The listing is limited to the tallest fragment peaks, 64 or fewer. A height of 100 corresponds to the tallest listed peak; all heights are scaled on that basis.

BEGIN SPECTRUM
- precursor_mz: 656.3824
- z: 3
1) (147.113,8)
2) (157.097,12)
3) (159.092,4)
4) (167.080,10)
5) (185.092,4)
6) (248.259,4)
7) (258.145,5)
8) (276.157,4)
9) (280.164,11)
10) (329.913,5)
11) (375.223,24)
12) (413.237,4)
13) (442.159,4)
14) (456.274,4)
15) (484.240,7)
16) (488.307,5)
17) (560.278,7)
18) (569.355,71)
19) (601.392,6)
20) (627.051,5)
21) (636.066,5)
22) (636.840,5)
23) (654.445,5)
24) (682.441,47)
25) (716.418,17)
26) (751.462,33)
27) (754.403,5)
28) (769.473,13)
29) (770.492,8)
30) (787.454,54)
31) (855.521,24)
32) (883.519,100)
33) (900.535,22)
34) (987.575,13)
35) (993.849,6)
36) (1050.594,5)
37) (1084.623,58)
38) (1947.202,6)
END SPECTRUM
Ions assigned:
- 147.113: y1+
- 276.157: y2+
- 375.223: y3+
- 488.307: y4+
- 601.392: y5+
- 716.418: y6+
- 787.454: y7+
- 900.535: y8+
- 987.575: y9+
- 1084.623: y10+
- 456.274: b3+
- 569.355: b4+
- 682.441: b5+
- 769.473: b6+
- 883.519: b7+
- 258.145: y2-H2O+
- 751.462: b6-H2O+
- 654.445: a5+
- 855.521: a7+
- 157.097: int(PS-CO)
- 167.080: int(PS-H2O)
- 185.092: int(PS)
- 413.237: int(LADL)
- 484.240: int(PSLAD)
- 159.092: W immonium
First choice: RWLLLSNPSLADLIVEK
Assignment confidence: 0.99
Modified residues: none
Molecular formula: C91H151N23O25
Share of listed intensity explained: 88%
Cleavages seen: 14 of 16
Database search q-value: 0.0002
From protein: Alpha-1,4 glucan phosphorylase (pygl-1, Q9N5U1)
Species: Caenorhabditis elegans
Precursor neutral mass: 1966.125 Da
Stretches of unproven order: R1-L3

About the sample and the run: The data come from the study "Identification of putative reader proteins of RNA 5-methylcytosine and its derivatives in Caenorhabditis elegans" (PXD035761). The biological source of the sample is Caenorhabditis elegans. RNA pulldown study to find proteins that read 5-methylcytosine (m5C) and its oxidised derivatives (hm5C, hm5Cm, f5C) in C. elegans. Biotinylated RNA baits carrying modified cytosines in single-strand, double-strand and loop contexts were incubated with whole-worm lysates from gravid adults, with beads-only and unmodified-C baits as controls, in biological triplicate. Sample conditions: material: whole worm lysate, RNA bait pulldown; time: gravid adult; medium: NGM plates with E. coli HB101. Protease: trypsin. Instrument = Q Exactive. Charge deconvolution was applied to those fragments whose charge was readable.